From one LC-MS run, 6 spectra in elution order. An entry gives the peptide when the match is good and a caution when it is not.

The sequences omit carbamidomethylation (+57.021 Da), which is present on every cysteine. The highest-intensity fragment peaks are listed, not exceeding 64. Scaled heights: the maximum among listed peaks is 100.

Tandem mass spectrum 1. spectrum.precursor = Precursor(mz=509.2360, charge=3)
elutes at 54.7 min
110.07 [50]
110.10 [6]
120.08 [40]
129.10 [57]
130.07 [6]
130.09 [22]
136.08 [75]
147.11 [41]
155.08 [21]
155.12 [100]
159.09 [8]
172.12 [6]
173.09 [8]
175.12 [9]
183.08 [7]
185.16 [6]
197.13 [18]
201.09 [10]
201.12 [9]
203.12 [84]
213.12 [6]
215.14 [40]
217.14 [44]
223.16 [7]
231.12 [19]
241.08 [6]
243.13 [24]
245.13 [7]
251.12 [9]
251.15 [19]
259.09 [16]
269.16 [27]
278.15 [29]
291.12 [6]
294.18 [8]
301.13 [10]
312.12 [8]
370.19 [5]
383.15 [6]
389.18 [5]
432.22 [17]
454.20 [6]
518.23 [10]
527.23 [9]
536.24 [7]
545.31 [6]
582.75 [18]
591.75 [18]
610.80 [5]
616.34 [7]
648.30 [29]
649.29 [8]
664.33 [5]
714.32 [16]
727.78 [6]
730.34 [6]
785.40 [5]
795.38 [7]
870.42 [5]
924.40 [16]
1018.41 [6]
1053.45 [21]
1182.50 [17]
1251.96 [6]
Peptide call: VMIEEEMKEEMK (prob. 99%)
Formula: C63H108N14O23S3
Explained intensity: 35%
Stretches of unproven order: V1-M2
Assignments:
129.10: y1-H2O
130.09: y1-NH3
147.11: y1
203.12: a2
231.12: b2
278.15: y2
389.18: y3-H2O
454.20: y7-NH3^2+
518.23: y4-H2O
527.23: y8^2+
536.24: y4
582.75: y9-H2O^2+
591.75: y9^2+
648.30: y10^2+
664.33: y5
795.38: y6
1053.45: y8
1182.50: y9

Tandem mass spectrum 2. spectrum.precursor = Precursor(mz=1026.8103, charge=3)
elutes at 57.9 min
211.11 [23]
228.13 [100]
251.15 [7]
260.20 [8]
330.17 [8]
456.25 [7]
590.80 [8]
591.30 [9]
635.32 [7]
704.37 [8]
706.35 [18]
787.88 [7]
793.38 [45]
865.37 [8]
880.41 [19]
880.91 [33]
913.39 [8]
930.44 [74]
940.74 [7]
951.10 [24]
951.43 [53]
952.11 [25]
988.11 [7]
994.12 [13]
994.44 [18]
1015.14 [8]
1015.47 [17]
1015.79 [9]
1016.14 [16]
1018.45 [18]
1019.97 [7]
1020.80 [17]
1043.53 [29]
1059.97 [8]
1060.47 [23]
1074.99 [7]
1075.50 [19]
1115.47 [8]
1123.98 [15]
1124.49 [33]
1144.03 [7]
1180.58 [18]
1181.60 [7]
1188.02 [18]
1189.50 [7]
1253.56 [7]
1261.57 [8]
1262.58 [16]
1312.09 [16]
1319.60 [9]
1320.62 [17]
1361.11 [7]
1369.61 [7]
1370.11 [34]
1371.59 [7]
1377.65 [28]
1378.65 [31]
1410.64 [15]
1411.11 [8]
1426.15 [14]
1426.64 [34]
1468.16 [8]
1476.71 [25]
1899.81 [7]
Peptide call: VQIDTFKENEN[Deamidated]GEYTEHLHSASCQIK (prob. 95%) / VQIDTFKEN[Deamidated]ENGEYTEHLHSASCQIK (prob. 5%)
Formula: C131H200N36O48S
Explained intensity: 63%
Stretches of unproven order: V1-Q2, E8-N11, G12-E16, S22-Q24, I25-K26
Assignments under the best match:
211.11: b2-NH3
228.13: b2
251.15: int(HL)
260.20: y2
330.17: int(IDT)
456.25: b4
590.80: y10^2+
591.30: y10^2+ isotope
635.32: y5
704.37: b6
706.35: y6
793.38: y7
880.41: y15^2+
880.91: y15^2+ isotope
930.44: y8
951.10: y24^3+
951.43: y24^3+ isotope
1018.45: b17^2+
1020.80: p-H2O^3+
1043.53: y9
1074.99: b18^2+
1115.47: y19-NH3^2+
1123.98: y19^2+
1124.49: y19^2+ isotope
1180.58: y10
1188.02: y20^2+
1261.57: y21^2+
1312.09: y22^2+
1319.60: b11
1361.11: y23-NH3^2+
1369.61: y23^2+
1426.15: y24^2+
1426.64: y24^2+ isotope

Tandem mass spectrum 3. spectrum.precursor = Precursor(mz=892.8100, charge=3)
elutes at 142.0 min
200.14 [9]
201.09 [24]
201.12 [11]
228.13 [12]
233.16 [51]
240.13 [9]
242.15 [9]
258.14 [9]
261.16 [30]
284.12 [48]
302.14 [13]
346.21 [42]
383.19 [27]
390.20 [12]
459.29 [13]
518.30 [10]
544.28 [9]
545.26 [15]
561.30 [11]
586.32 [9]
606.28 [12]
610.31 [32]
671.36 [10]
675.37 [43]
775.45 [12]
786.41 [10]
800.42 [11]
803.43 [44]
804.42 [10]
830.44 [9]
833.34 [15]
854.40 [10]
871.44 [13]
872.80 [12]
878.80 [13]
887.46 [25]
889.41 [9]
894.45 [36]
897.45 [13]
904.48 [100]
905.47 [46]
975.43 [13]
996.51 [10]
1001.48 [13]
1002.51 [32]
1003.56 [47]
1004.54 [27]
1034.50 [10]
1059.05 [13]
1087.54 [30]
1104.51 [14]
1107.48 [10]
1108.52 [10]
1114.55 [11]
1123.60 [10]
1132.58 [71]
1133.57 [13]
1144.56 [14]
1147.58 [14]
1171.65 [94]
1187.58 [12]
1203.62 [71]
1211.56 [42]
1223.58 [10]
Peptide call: LFEK[Carbamyl]LESEKLNVAEVTQSEIAQK (prob. 35%) / LFEKLESEK[Carbamyl]LNVAEVTQSEIAQK (prob. 30%) / [Carbamyl]-LFEKLESEKLNVAEVTQSEIAQK (prob. 30%)
Assignments under the best match:
200.14: int(LN-CO)
201.09: int(AE)
201.12: int(VT)
228.13: int(LN)
233.16: a2
258.14: y2-NH3
261.16: b2
346.21: y3
390.20: b3
459.29: y4
544.28: b4-NH3
561.30: b4
675.37: y6
786.41: b6-NH3
803.43: b6
887.46: y8-NH3
904.48: y8
1001.48: b8-H2O
1003.56: y9
1132.58: y10
1147.58: b9
1203.62: y11

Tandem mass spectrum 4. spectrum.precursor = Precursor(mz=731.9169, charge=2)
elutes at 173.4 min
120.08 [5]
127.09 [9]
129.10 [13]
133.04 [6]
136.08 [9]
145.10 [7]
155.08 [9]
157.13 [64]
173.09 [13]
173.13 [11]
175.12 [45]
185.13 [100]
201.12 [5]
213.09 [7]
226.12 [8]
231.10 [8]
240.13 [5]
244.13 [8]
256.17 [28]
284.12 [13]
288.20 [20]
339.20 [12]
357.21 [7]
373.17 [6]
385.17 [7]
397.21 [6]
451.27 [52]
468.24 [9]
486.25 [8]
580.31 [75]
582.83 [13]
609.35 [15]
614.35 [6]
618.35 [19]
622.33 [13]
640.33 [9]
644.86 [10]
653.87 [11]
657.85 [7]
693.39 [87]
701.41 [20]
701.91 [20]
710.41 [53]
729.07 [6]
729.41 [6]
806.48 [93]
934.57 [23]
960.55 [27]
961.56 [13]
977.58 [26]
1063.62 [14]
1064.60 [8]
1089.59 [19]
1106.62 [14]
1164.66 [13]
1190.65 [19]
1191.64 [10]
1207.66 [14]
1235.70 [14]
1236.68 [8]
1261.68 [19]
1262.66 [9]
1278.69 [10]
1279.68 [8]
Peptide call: LAATEK[Carbamyl]LLEYLR (prob. 98%)
Formula: C66H111N17O20
Explained intensity: 68%
Stretches of unproven order: L1-A2
Assignments:
136.08: Imm-Y
145.10: int(AT-CO)
155.08: int(AT-H2O)
157.13: a2
173.09: int(AT)
175.12: y1
185.13: b2
213.09: int(TE-H2O)
226.12: int(AAT-H2O)
231.10: int(TE)
244.13: int(AAT)
256.17: b3
288.20: y2
339.20: b4-H2O
357.21: b4
373.17: int(AATE)
451.27: y3
468.24: b5-H2O
486.25: b5
580.31: y4
640.33: b6-NH3
644.86: b11^2+
693.39: y5
806.48: y6
960.55: y7-NH3
977.58: y7
1089.59: y8-NH3
1106.62: y8
1190.65: y9-NH3
1207.66: y9
1261.68: y10-NH3

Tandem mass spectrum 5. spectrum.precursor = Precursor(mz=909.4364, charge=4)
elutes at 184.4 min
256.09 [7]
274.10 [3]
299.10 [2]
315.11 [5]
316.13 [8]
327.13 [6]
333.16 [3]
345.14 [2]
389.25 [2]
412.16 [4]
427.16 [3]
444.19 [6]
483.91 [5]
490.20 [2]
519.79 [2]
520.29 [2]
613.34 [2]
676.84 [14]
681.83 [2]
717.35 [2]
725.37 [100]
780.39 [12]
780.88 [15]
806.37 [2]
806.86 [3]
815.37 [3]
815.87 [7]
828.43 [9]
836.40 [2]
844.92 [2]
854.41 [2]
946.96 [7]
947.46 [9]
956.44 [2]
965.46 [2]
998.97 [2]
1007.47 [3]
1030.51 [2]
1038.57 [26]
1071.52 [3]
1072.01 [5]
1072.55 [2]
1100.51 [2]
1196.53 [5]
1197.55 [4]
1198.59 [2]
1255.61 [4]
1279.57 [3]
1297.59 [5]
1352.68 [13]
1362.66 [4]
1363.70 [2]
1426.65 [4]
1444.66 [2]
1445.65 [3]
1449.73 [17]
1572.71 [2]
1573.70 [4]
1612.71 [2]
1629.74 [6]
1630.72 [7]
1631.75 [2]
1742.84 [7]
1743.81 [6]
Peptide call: DGTAYYFHLQTFQGIWEQPPGCPLNTSHLTR (prob. 99%)
Formula: C165H236N44O48S
Explained intensity: 81%
Stretches of unproven order: D1-T3, Y5-Q10, W16-Q18, P23-L24, N25-T26, S27-H28, L29-R31
Assignments:
256.09: b3-H2O
274.10: b3
315.11: int(PGC)
316.13: int(WE)
327.13: b4-H2O
333.16: int(FQG)
345.14: b4
389.25: y3
412.16: int(PPGC)
444.19: int(WEQ)
483.91: y13^3+
490.20: b5-H2O
519.79: y9^2+
520.29: y9^2+ isotope
613.34: y5
676.84: y12^2+
725.37: y13^2+
780.39: y14-H2O^2+
780.88: y14-NH3^2+
806.37: b14-H2O^2+
806.86: b14-NH3^2+
815.37: b14^2+
828.43: y7
946.96: y16^2+
947.46: y16^2+ isotope
956.44: b16-NH3^2+
1038.57: y9
1196.53: b10
1198.59: y10
1255.61: y11
1279.57: b11-H2O
1297.59: b11
1352.68: y12
1426.65: b12-H2O
1444.66: b12
1445.65: b12 isotope
1449.73: y13
1572.71: b13
1612.71: b14-NH3
1629.74: b14

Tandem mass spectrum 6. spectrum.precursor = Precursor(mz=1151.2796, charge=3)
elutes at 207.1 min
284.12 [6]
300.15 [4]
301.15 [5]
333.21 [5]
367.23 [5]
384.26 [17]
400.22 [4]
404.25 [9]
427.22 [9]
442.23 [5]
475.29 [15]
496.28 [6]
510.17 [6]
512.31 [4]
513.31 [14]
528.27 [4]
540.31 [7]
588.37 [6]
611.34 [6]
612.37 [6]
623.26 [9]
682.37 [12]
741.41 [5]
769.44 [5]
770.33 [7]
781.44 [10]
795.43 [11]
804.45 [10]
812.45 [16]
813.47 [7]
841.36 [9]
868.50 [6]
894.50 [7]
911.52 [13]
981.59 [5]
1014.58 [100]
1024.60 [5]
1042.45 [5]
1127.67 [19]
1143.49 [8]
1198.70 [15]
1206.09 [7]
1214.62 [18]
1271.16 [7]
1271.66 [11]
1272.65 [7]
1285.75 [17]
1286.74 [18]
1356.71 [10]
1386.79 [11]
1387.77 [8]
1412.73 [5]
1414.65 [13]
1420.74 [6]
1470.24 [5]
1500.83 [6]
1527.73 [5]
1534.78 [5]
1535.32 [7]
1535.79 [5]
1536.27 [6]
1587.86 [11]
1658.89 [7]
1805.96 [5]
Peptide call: [Carbamyl]-VLKEVEAVIPDHCIFASNTSALPISEIAAVSK (prob. 99%)
Formula: C153H251N39O49S
Explained intensity: 76%
Stretches of unproven order: V1-K3, P10-I14, P23-I24, S25-E26, V30-K32
Assignments:
300.15: int(VEA)
333.21: y3
367.23: b3-NH3
384.26: b3
404.25: y4
427.22: int(PISE)
475.29: y5
496.28: b4-NH3
510.17: int(PDHC)
513.31: b4
540.31: int(PISEI)
588.37: y6
611.34: int(PISEIA)
612.37: b5
623.26: int(PDHCI)
741.41: b6
770.33: int(PDHCIF)
795.43: b7-NH3
804.45: y8
812.45: b7
894.50: b8-NH3
911.52: b8
1014.58: y10
1024.60: b9
1127.67: y11
1198.70: y12
1206.09: y23-NH3^2+
1214.62: y23^2+
1271.16: y24^2+
1271.66: y24^2+ isotope
1285.75: y13
1286.74: y13 isotope
1356.71: b12-NH3
1386.79: y14
1420.74: y27^2+
1470.24: y28^2+
1500.83: y15
1534.78: y29^2+
1587.86: y16
1658.89: y17
1805.96: y18

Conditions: The specimen is from Homo sapiens. Digestion protease: trypsin. Fragmented by HCD.